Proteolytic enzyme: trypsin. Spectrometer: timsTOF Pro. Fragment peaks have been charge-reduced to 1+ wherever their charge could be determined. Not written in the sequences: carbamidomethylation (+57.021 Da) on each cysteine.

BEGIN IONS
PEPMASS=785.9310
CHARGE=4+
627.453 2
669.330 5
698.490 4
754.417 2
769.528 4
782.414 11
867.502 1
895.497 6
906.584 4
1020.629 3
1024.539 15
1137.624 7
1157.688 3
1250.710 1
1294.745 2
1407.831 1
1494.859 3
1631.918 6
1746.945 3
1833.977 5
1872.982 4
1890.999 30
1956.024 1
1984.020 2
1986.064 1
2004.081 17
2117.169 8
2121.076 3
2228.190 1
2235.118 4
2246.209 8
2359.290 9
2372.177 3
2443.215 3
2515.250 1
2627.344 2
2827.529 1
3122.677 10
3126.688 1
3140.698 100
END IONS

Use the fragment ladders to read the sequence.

The precursor's neutral mass is 3139.695 Da, given m/z 785.9310 and charge 4+.

y ladder, starting at 19.018 for water plus a proton, read from the C-terminus:
y? 627.453: +608.435 = a gap, left open
y? 698.490: +71.037 = A
y? 769.528: +71.038 = A
y? 906.584: +137.056 = H
y? 1020.629: +114.045 = N
y? 1157.688: +137.059 = H
y? 1294.745: +137.057 = H
y? 1407.831: +113.086 = L/I
y? 1494.859: +87.028 = S
y? 1631.918: +137.059 = H
y? 1746.945: +115.027 = D
y? 1833.977: +87.032 = S
y? 1890.999: +57.022 = G
y? 2004.081: +113.082 = L/I
y? 2117.169: +113.088 = L/I
y? 2246.209: +129.040 = E
y? 2359.290: +113.081 = L/I
How far from the last y ion to MH+? 781.41 = a gap, left open

b series | from N-terminus | start H+ (1.007):
b? 669.330: +668.323 = a gap, left open
b? 782.414: +113.084 = L/I
b? 895.497: +113.083 = L/I
b? 1024.539: +129.042 = E
b? 1137.624: +113.085 = L/I
b? 1250.710: +113.086 = L/I
b? 1984.020: +733.310 = a gap, left open
b? 2121.076: +137.056 = H
b? 2235.118: +114.042 = N
b? 2372.177: +137.059 = H
b? 2443.215: +71.038 = A
b? 2627.344: +184.129 = possibly A + L/I
Whole peptide (MH+, less water) minus the last b ion: 495.35 = a gap, left open

Between the cleavages of b 2627.344 and y 627.453, by the precursor mass: 113.09 = L/I

That gives (668.323 Da)LLELLGSDHSLHHNHAAL(495.35 Da); these steps do not settle the rest. L is written for L/I.

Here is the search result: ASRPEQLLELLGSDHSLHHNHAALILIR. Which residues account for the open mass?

ASRPEQ weighs 668.324, for the gap of 668.323.
ILIR weighs 495.353, for the gap of 495.35.
Whole peptide: calculated 3139.700 Da, measured 3139.695.

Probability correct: 0.99
Interpreted peaks: 627.453: y5, 698.490: y6, 769.528: y7, 906.584: y8, 1020.629: y9, 1157.688: y10, 1294.745: y11, 1407.831: y12, 1494.859: y13, 1631.918: y14, 1746.945: y15, 1833.977: y16, 1890.999: y17, 2004.081: y18, 2117.169: y19, 2246.209: y20, 2359.290: y21, 669.330: b6, 782.414: b7, 895.497: b8, 1024.539: b9, 1137.624: b10, 1250.710: b11, 1984.020: b18, 2121.076: b19, 2235.118: b20, 2372.177: b21, 2443.215: b22, 2627.344: b24, 1872.982: y17-H2O, 1986.064: y18-H2O, 2228.190: y20-H2O, 754.417: a7, 867.502: a8, 1956.024: a18, 3140.698: parent